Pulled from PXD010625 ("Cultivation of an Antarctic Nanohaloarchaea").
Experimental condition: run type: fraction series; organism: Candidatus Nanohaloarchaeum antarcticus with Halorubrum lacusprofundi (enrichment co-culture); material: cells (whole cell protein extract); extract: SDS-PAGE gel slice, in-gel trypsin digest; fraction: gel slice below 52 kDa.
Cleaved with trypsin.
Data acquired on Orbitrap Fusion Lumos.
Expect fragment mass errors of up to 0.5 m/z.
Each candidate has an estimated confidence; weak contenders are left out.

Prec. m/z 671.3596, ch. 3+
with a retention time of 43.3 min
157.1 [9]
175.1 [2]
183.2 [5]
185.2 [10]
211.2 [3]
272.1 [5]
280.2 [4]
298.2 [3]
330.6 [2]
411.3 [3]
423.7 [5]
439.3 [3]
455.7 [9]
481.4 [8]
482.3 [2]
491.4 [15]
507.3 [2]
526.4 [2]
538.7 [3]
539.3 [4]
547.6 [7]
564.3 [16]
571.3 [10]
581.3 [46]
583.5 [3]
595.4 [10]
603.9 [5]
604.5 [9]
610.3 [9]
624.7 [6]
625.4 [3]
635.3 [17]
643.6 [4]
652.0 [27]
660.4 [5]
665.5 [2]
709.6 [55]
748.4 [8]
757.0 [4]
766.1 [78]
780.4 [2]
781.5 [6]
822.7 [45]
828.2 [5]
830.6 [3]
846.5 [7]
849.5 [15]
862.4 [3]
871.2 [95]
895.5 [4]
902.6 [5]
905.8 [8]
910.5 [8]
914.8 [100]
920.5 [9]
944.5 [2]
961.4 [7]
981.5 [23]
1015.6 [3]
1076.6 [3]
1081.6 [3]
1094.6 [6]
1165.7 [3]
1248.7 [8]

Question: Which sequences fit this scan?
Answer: ALSPLLDLLDDADESLRR [very high]

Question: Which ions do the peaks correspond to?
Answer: 157.1: a2 or y1-H2O, 175.1: y1, 185.2: b2, 272.1: b3, 423.7: y7++, 481.4: y8++, 526.4: b10++, 538.7: y9++, 581.3: y15+++, 595.4: b6 or y10++, 610.3: y16+++ or b12-H2O++, 652.0: y11++, 660.4: y5, 665.5: parent-H2O+++, 709.6: y12++, 766.1: y13++, 822.7: y14++, 846.5: y7, 871.2: y15++, 910.5: b17-H2O++, 914.8: y16++, 944.5: y8-NH3, 961.4: y8, 1076.6: y9

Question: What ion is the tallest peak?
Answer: m/z 914.8 is labelled y16++, which refers to the last 16 residues (SPLLDLLDDADESLRR), charge 2+.

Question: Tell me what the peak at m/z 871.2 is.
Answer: The signal at m/z 871.2 is annotated y15++: the last 15 residues (PLLDLLDDADESLRR), charge 2+.